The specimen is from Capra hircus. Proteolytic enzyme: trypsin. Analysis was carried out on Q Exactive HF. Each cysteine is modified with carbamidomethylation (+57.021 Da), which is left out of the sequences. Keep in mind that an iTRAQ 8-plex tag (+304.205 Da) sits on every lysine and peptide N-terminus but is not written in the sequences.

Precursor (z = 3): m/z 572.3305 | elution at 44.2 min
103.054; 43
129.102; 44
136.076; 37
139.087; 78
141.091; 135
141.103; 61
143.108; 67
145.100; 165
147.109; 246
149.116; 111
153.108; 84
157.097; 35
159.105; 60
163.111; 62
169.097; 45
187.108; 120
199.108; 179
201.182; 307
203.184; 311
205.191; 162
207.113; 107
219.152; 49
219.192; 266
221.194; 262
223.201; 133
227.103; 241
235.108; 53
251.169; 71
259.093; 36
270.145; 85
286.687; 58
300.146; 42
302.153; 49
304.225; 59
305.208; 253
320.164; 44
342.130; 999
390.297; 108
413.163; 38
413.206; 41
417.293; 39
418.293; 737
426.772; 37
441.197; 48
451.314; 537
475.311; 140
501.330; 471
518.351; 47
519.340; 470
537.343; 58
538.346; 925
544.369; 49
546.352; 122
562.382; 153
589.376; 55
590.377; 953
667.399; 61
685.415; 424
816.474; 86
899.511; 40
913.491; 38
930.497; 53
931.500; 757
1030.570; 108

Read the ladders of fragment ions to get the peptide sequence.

Given a precursor m/z of 572.3305 and a charge of 3+, the neutral mass equals 1713.970 Da.

Stepping through the y ions from the C-terminus, beginning from water plus a proton (19.018):
y1 451.314: +432.296 = K(+304.21)
y2 538.346: +87.032 = S
y3 685.415: +147.069 = F
y5 899.511: +214.096 = a gap that could be D + V
Intact peptide (MH+) less the final y ion: 815.47 = a gap of unknown composition

b series, reading in from the N-terminus, initial value a proton (1.007):
b1 418.293: +417.286 = L/I with the terminal +304.21
b2 519.340: +101.047 = T
b3 590.377: +71.037 = A
b5 816.474: +226.097 = a gap that could be E + P
b6 931.500: +115.026 = D
b7 1030.570: +99.070 = V
Beyond the last b ion, up to the whole peptide (MH+, less water): 666.40 = a gap of unknown composition

Result: LTA<gap 226.097>DVFSK, incomplete where a mass is shown. L = Leu or Ile.

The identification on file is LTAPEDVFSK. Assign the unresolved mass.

226.097 = PE (calculated 226.095)
Whole peptide: calculated 1713.976 Da, measured 1713.970.

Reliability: very strong
Explained peaks: 169.097 = internal AP | 199.108 = internal PE-CO | 207.113 = internal FS-CO | 227.103 = internal PE | 235.108 = internal FS | 270.145 = internal TAP | 305.208 = whole tag | 342.130 = internal PED | 390.297 = a1 | 413.163 = internal APED | 418.293 = b1 | 441.197 = internal PEDV | 451.314 = y1 | 501.330 = b2-H2O | 519.340 = b2 | 538.346 = y2 | 562.382 = a3 | 590.377 = b3 | 667.399 = y3-H2O | 685.415 = y3 | 816.474 = b5 | 899.511 = y5 | 913.491 = b6-H2O | 931.500 = b6 | 1030.570 = b7